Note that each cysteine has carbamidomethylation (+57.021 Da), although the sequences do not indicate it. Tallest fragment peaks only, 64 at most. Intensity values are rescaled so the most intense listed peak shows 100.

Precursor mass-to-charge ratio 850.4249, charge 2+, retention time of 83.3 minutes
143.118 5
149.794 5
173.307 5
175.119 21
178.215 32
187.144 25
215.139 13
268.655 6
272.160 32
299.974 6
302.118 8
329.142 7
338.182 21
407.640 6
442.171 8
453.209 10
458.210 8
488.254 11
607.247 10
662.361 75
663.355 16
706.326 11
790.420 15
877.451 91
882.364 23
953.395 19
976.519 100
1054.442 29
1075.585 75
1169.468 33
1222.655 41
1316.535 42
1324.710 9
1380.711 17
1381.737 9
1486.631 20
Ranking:
1) MSTGTFVVSQPLNYR	very strong
Chemical formula: C75H118N20O23S | Monoisotopic mass: 1698.8399 Da | Mass error: -2.8 ppm | Explained intensity: 54% | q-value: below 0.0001 | From protein: 4-trimethylaminobutyraldehyde dehydrogenase (ALDH9A1, P49189) | Species: Homo sapiens | Precursor neutral mass: 1698.835 Da | Residues whose order the peaks leave open: M1-T5, P11-N13
Matched peaks: 175.119 -> y1 | 302.118 -> b3-H2O | 338.182 -> y2 | 607.247 -> b6-H2O | 662.361 -> y5 | 706.326 -> b7-H2O | 790.420 -> y6 | 877.451 -> y7 | 976.519 -> y8 | 1075.585 -> y9 | 1222.655 -> y10

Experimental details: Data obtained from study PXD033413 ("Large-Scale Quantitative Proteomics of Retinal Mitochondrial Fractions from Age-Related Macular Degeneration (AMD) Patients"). The origin of the sample is Homo sapiens. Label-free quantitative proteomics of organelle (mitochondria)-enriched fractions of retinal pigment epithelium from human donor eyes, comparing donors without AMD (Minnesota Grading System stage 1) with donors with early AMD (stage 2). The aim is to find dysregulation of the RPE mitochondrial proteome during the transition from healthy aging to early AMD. Sample conditions: material: retinal pigment epithelium, organelle-enriched fraction; clinical group: early AMD (Minnesota Grading System stage 2). Proteins were digested with trypsin. Tandem mass spectra were obtained on Orbitrap Fusion Lumos.